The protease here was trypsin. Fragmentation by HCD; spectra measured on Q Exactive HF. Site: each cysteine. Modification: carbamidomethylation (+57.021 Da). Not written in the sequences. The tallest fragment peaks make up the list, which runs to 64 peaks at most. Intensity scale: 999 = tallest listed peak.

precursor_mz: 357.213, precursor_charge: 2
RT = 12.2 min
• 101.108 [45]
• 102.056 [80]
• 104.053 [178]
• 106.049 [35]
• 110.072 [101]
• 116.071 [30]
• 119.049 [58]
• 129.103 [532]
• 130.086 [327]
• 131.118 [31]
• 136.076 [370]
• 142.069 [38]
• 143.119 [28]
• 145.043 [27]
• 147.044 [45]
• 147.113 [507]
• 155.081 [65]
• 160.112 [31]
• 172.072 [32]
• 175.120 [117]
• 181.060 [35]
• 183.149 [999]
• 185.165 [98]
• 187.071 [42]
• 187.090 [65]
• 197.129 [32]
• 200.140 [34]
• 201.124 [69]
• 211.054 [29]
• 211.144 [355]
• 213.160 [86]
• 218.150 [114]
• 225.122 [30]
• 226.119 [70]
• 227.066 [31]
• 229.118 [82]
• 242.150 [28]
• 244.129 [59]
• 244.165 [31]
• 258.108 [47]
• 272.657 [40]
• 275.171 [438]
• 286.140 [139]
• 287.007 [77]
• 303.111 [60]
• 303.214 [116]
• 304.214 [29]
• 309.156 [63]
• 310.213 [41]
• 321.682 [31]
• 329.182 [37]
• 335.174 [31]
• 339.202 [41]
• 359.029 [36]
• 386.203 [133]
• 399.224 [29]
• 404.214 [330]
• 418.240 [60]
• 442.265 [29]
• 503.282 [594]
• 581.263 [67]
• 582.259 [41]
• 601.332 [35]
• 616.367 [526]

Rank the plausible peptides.
PLVEGAK [0.90]

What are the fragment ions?
a2 at 183.15, y5 at 503.28, y1-H2O at 129.10, y6 at 616.37, y1 at 147.11, y3 at 275.17, b2 at 211.14, y4 at 404.21, y1-NH3 at 130.09, internal VEG at 286.14, y4-H2O at 386.20, y2 at 218.15, internal LV-CO at 185.17, internal LV at 213.16, internal VE at 229.12, imm. E at 102.06, y2-NH3 at 201.12, internal EGA at 258.11, imm. K at 101.11, internal EG at 187.07, b3 at 310.21, y2-H2O at 200.14, internal LVEG at 399.22

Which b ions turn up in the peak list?
b2 and b3.

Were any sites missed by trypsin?
Missed cleavages: none.

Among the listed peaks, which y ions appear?
y1, y2, y3, y4, y5 and y6.